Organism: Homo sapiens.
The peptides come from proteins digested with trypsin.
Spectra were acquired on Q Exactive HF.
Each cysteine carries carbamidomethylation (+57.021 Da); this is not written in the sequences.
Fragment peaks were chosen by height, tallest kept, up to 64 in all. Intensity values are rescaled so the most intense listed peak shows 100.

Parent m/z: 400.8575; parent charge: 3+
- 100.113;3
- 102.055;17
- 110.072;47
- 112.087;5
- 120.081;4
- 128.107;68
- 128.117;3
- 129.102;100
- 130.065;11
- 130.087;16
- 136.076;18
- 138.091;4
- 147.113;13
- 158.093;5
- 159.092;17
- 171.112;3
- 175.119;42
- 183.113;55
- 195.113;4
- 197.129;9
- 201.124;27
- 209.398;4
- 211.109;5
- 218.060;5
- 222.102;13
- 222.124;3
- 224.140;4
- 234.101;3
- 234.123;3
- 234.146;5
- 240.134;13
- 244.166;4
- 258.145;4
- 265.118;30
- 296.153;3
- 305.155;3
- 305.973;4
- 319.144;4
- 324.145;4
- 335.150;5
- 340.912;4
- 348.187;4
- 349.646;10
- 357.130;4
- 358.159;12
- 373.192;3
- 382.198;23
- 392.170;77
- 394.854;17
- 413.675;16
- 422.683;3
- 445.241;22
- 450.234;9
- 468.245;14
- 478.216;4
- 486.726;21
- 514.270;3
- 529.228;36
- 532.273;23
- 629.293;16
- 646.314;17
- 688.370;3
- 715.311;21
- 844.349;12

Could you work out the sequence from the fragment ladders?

The precursor ion at m/z 400.8575 carries charge 3+, so its neutral mass is 1199.551 Da.

y series read C-terminus first; origin at water plus a proton (19.018):
y1 175.119: +156.101 = R
y2 335.150: +160.031 = C(+57.02)
y3 392.170: +57.020 = G
y4 529.228: +137.058 = H
y5 715.311: +186.083 = W
y6 844.349: +129.038 = E
MH+ exceeds the last y ion by 356.21, corresponding to a gap of unknown composition

The steps fix (356.21 Da)EWHGCR, where a mass stands for residues that they leave open.

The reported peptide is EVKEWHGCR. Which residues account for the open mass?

356.21 Da is EVK, whose residues add up to 356.206.
The peptide's calculated mass is 1199.551 Da.

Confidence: firm
Annotated peaks:
ion	m/z
a1	102.06
immonium H	110.07
immonium R-NH3	112.09
y1-NH3	158.09
immonium W	159.09
y1	175.12
a2	201.12
b2-H2O	211.11
int. GC	218.06
int. KE-H2O	240.13
int. KE	258.15
y4²⁺	265.12
int. WH	324.15
y2	335.15
y5-NH3²⁺	349.65
y5²⁺	358.16
y3	392.17
prec-H2O³⁺	394.85
y6-H2O²⁺	413.68
y6²⁺	422.68
b4-H2O	468.25
y7-NH3²⁺	478.22
y7²⁺	486.73
y4	529.23
y5	715.31
y6	844.35